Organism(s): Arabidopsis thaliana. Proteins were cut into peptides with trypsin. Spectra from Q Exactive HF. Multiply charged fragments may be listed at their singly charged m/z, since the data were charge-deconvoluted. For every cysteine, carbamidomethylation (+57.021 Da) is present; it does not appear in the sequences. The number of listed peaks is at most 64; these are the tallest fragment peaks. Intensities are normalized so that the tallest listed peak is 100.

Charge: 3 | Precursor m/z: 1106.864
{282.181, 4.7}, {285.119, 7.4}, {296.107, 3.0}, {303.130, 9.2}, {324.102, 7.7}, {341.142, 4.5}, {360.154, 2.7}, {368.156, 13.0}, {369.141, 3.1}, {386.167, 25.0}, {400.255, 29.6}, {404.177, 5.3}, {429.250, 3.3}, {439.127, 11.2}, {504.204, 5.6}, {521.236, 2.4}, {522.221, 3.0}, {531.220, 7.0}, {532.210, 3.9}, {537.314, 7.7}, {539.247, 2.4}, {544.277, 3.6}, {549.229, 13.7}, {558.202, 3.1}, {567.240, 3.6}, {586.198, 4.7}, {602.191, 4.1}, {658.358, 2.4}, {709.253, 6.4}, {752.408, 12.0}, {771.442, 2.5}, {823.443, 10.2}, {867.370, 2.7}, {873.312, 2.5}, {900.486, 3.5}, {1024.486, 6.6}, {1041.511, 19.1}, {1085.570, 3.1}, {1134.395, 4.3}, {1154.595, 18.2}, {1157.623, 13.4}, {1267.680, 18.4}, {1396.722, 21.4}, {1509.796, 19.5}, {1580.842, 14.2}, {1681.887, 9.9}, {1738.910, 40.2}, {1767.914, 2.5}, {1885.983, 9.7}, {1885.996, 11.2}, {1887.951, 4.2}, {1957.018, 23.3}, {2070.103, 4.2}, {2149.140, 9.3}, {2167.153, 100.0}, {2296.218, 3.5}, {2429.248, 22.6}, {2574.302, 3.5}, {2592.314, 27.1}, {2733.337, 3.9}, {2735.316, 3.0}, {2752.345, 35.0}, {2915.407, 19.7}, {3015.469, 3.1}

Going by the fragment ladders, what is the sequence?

The precursor at m/z 1106.864, charge 3+, has a neutral mass of 3317.570 Da.

y series, read from the C-terminus, beginning at water plus a proton (19.018):
y(n) 400.255: +381.237 = a gap, not read here
y(n) 537.314: +137.059 = H
y(n) 752.408: +215.094 = a gap, perhaps N + T, or Q + S
y(n) 823.443: +71.035 = A
y(n) 1041.511: +218.068 = a gap, perhaps A + M(+15.99), or M + S
y(n) 1154.595: +113.084 = L/I
y(n) 1267.680: +113.085 = L/I
y(n) 1396.722: +129.042 = E
y(n) 1509.796: +113.074 = L/I
y(n) 1580.842: +71.046 = A
y(n) 1681.887: +101.045 = T
y(n) 1738.910: +57.023 = G
y(n) 1885.983: +147.073 = F
y(n) 1957.018: +71.035 = A
y(n) 2070.103: +113.085 = L/I
y(n) 2167.153: +97.050 = P
y(n) 2429.248: +262.095 = a gap, perhaps D + F, or M + M
y(n) 2592.314: +163.066 = Y
y(n) 2752.345: +160.031 = C(+57.02)
y(n) 2915.407: +163.062 = Y
MH+ minus the last y ion: 403.17 = a gap, not read here

In the b series, reading runs from the N-terminus and begins at a proton (1.007):
b(n) 303.130: +302.123 = a gap, not read here
b(n) 404.177: +101.047 = T
b(n) 567.240: +163.063 = Y

These singly charged ions give only part of the sequence: <gap 302.123>TYCY<gap 262.095>PLAFGTALELL<gap 218.068>A<gap 215.094>H<gap 381.237>. Mass does not tell L from I, so L stands for either.

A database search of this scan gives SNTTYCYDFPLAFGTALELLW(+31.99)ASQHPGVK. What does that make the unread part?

302.123 Da is SNT, whose residues add up to 302.123.
262.095 Da is DF, whose residues add up to 262.095.
218.068 Da is W(+31.99), whose residues add up to 218.069.
215.094 Da is SQ, whose residues add up to 215.091.
381.237 Da is PGVK, whose residues add up to 381.238.
The whole peptide comes to 3317.570 Da, against 3317.570 measured.

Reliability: 90%
Fragment ions: 2167.15 [y20] | 1738.91 [y16] | 2752.35 [y24] | 400.26 [y4] | 2592.31 [y23] | 386.17 [b4-H2O] | 1957.02 [y18] | 2429.25 [y22] | 1396.72 [y12] | 2915.41 [y25] | 1509.80 [y13] | 1041.51 [y9] | 1267.68 [y11] | 1154.60 [y10] | 1580.84 [y14] | 549.23 [b5-H2O] | 1157.62 [y21++] | 752.41 [y7] | 439.13 [internal CYD] | 823.44 [y8] | 1681.89 [y15] | 1885.98 [y17] | 2149.14 [y20-H2O] | 303.13 [b3] | 324.10 [internal YC] | 537.31 [y5] | 285.12 [b3-H2O] | 1024.49 [y9-NH3] | 404.18 [b4] | 282.18 [internal PLA] | 586.20 [internal CYDF] | 2070.10 [y19] | 602.19 [internal YCYD] | 567.24 [b5] | 2296.22 [y21-H2O] | 2574.30 [y23-H2O] | 429.25 [internal FPLA] | 296.11 [internal YC-CO] | 2735.32 [y24-NH3] | 360.15 [internal DFP] | 873.31 [b7-NH3] | 539.25 [a5]